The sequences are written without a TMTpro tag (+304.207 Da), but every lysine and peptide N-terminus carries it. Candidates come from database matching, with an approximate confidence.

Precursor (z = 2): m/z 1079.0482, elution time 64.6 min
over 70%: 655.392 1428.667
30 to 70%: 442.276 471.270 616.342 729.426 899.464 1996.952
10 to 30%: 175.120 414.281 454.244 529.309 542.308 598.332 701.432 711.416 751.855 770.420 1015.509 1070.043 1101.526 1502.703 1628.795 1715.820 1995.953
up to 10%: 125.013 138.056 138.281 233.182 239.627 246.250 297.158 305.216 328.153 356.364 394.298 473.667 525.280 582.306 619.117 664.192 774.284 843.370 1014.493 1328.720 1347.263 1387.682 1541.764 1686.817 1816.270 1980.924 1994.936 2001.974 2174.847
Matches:
#1 HSSLPTESDEDIAPAQR, probability 0.99
Mods: only the fixed ones
Molecular formula: C84[13C]7H146N24[15N]2O34
Monoisotopic mass: 2156.0670 Da
Precursor error: +6.9 ppm
Share of listed intensity explained: 79%
Bond coverage: 12 of 16
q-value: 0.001
From protein: AP-3 complex subunit delta-1 (Ap3d1, O54774)
Position in protein: 753-769
Species: Mus musculus
Stretches of unproven order: P5-E7, P14-Q16
What each peak is: [(655.392, "y6"), (1428.667, "y13"), (616.342, "b3"), (729.426, "b4"), (899.464, "y8"), (442.276, "b1"), (471.270, "y4"), (1715.820, "y16"), (542.308, "y5"), (529.309, "b2"), (454.244, "y4-NH3"), (770.420, "y7"), (701.432, "a4"), (1101.526, "y10"), (175.120, "y1"), (414.281, "a1"), (1628.795, "y15"), (1070.043, "precursor-H2O++"), (751.855, "b11++"), (598.332, "b3-H2O"), (1502.703, "b11"), (711.416, "b4-H2O"), (305.216, "cleaved tag"), (297.158, "internal-PAQ"), (1541.764, "y14"), (1686.817, "b13"), (1014.493, "y9"), (1387.682, "b10"), (525.280, "y5-NH3"), (328.153, "internal-PTE")]

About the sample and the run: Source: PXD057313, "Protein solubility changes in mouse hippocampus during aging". Sampled organism(s): Mus musculus. Hippocampal tissue fractions run on short gels, in-gel trypsin digestion, TMT18-plex labelling, pooled, basic pH RP fractionation, nano C18 90 min gradient LC-MS/MS on Orbitrap Exploris 480, data-dependent HCD. Cleavage enzyme: trypsin. The instrument in this experiment was Orbitrap Exploris 480; ions were fragmented by HCD.